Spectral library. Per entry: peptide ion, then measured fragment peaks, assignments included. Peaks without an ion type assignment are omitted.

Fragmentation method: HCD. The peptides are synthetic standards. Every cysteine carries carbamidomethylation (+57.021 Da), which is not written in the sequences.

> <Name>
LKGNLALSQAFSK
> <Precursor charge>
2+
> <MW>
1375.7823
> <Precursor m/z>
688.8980
	120.081   75 [immonium F]
	129.102   943 [y(1)-H2O]
	130.086   29 [y(1)-NH3]
	147.113   91 [y(1)]
	216.134   31 [y(2)-H2O]
	225.160   31 [b(2)-NH3]
	234.145   230 [y(2)]
	242.186   365 [b(2)]
	285.155   54 [internal GNL]
	299.208   49 [b(3)]
	356.194   36 [internal GNLA]
	381.213   137 [y(3)]
	396.223   98 [b(4)-NH3]
	413.250   107 [b(4)]
	452.250   129 [y(4)]
	498.342   59 [a(5)]
	509.309   50 [b(5)-NH3]
	526.335   180 [b(5)]
	597.372   133 [b(6)]
	632.356   574 [y(12)++]
	649.335   24 [y(6)-H2O]
	667.341   380 [y(6)]
	679.898   168 [prec-H2O++]
	680.390   387 [prec-NH3++]
	693.429   25 [b(7)-NH3]
	710.456   138 [b(7)]
	780.428   317 [y(7)]
	797.486   34 [b(8)]
	851.462   569 [y(8)]
	925.548   38 [b(9)]
	964.548   159 [y(9)]
	1078.588   115 [y(10)]
	1117.603   25 [y(11)-H2O]
	1118.591   48 [y(11)-NH3]
	1135.611   999 [y(11)]
	1143.651   95 [b(11)]
	1230.694   47 [b(12)]
Assignment confidence: 99%

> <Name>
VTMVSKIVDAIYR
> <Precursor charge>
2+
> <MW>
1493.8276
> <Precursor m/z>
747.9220
	104.052   291 [immonium M]
	112.087   120 [immonium R-NH3]
	136.076   99 [immonium Y]
	173.128   221 [a(2)]
	175.119   524 [y(1)]
	183.112   209 [b(2)-H2O]
	201.123   317 [b(2)]
	205.099   131 [internal TM-CO]
	216.134   352 [internal SK]
	233.095   157 [internal TM]
	314.152   538 [b(3)-H2O]
	321.155   148 [y(2)-NH3]
	332.163   128 [b(3)]
	522.305   690 [y(4)]
	637.329   226 [y(5)]
	736.403   351 [y(6)]
	849.481   536 [y(7)]
	977.574   259 [y(8)]
	1064.605   999 [y(9)]
	1163.679   241 [y(10)]
	1294.712   168 [y(11)]
Assignment confidence: 99%

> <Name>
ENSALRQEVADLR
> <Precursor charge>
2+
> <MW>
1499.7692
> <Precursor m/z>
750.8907
	102.055   21 [a(1)]
	112.087   34 [immonium R-NH3]
	157.108   19 [y(1)-H2O]
	158.092   54 [y(1)-NH3]
	175.119   253 [y(1)]
	226.081   29 [b(2)-H2O]
	244.091   25 [b(2)]
	270.191   18 [y(2)-H2O]
	271.175   80 [y(2)-NH3]
	288.203   999 [y(2)]
	313.113   48 [b(3)-H2O]
	331.123   19 [b(3)]
	384.153   47 [b(4)-H2O]
	515.244   25 [b(5)]
	573.336   27 [y(5)]
	671.350   34 [b(6)]
	686.366   39 [y(12)++]
	702.371   21 [y(6)]
	741.885   47 [prec-H2O++]
	742.389   55 [prec-NH3++]
	830.440   42 [y(7)]
	928.449   57 [b(8)]
	969.509   32 [y(8)-NH3]
	1098.542   27 [b(10)]
	1153.613   20 [y(10)-NH3]
	1195.571   53 [b(11)-H2O]
	1196.552   46 [b(11)-NH3]
	1213.580   484 [b(11)]
Assignment confidence: 99%

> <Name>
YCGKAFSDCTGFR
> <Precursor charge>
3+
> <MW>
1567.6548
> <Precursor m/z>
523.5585
	120.081   157 [immonium F]
	133.043   110 [immonium C(cam)]
	136.076   999 [immonium Y]
	158.092   32 [y(1)-NH3]
	175.119   136 [y(1)]
	186.124   115 [internal GK]
	218.060   44 [internal CG]
	257.160   40 [internal GKA]
	296.105   29 [a(2)]
	305.160   25 [y(2)-NH3]
	322.189   27 [y(2)]
	324.101   67 [b(2)]
	346.153   52 [internal CGK]
	362.185   28 [y(3)-NH3]
	379.209   181 [y(3)]
	417.190   77 [internal CGKA]
	463.229   26 [y(4)-NH3]
	480.256   201 [y(4)]
	562.241   21 [b(5)-H2O]
	580.255   27 [b(5)]
	594.778   23 [y(10)++]
	640.287   254 [y(5)]
	703.301   33 [y(12)++]
	755.314   99 [y(6)]
	824.335   24 [y(7)-H2O]
	842.346   187 [y(7)]
	971.403   19 [y(8)-H2O]
	989.415   179 [y(8)]
	1042.438   26 [y(9)-H2O]
	1060.452   227 [y(9)]
Assignment confidence: 99%

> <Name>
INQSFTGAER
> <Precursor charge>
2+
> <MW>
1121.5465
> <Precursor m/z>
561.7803
	101.071   29 [immonium Q]
	175.119   80 [y(1)]
	200.139   69 [a(2)]
	201.086   27 [internal AE]
	211.108   114 [b(2)-NH3]
	216.098   28 [internal QS]
	228.134   696 [b(2)]
	243.109   106 [internal NQ]
	304.162   105 [y(2)]
	328.197   28 [a(3)]
	339.167   57 [b(3)-NH3]
	356.192   376 [b(3)]
	375.197   64 [y(3)]
	425.216   39 [b(4)-H2O]
	426.198   92 [b(4)-NH3]
	432.220   383 [y(4)]
	439.212   200 [y(8)-H2O++]
	443.225   141 [b(4)]
	448.217   448 [y(8)++]
	496.234   71 [y(9)-H2O++]
	496.727   122 [y(9)-NH3++]
	505.238   559 [y(9)++]
	533.269   536 [y(5)]
	552.775   478 [prec-H2O++]
	553.269   833 [prec-NH3++]
	572.282   47 [b(5)-H2O]
	573.271   42 [b(5)-NH3]
	590.296   74 [b(5)]
	673.333   32 [b(6)-H2O]
	674.310   30 [b(6)-NH3]
	680.336   517 [y(6)]
	691.343   38 [b(6)]
	749.352   26 [y(7)-H2O]
	767.368   999 [y(7)]
	877.411   40 [y(8)-H2O]
	878.403   81 [y(8)-NH3]
	895.426   828 [y(8)]
	992.445   38 [y(9)-NH3]
	1009.468   167 [y(9)]
Assignment confidence: 99%